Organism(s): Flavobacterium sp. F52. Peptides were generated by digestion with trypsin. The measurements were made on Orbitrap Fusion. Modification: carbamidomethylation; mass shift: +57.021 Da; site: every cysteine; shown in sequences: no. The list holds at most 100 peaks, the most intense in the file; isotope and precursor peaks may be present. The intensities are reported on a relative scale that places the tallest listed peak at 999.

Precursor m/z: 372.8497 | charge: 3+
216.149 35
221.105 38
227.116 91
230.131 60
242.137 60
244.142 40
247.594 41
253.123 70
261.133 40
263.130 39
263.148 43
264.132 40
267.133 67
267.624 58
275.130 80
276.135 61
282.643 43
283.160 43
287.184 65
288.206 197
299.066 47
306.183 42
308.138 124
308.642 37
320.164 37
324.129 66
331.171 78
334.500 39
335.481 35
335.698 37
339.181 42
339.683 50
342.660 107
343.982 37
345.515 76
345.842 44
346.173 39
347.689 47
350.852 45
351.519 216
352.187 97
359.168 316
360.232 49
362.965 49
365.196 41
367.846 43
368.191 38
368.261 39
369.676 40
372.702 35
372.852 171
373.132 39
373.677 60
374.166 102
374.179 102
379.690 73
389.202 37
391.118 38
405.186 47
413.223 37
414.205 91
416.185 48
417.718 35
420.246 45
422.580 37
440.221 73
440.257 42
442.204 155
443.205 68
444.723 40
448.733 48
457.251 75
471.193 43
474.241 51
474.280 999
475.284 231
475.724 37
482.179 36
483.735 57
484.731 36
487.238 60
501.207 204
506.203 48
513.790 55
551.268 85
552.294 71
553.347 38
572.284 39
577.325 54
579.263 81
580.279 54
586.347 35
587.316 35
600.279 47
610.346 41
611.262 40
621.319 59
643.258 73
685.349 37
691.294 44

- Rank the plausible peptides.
  SRDM(+15.99)HWLR
ID confidence: 0.99

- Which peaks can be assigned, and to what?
  216.15 a2
227.12 b2-NH3
244.14 b2
288.21 y2
331.17 a3
351.52 parent-CH4SO+++
359.17 b3
372.85 parent+++
379.69 y5++
442.20 b4-CH4SO
443.21 b4-CH4SO isotope
457.25 y3-NH3
474.28 y3
475.28 y3 isotope
506.20 b4
579.26 b5-CH4SO
643.26 b5

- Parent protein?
  Quinol:cytochrome C oxidoreductase (BWK62_04415, A0A246GCL4, Flavobacterium columnare), residues 782 to 789; number of other genes with the same peptide: 7.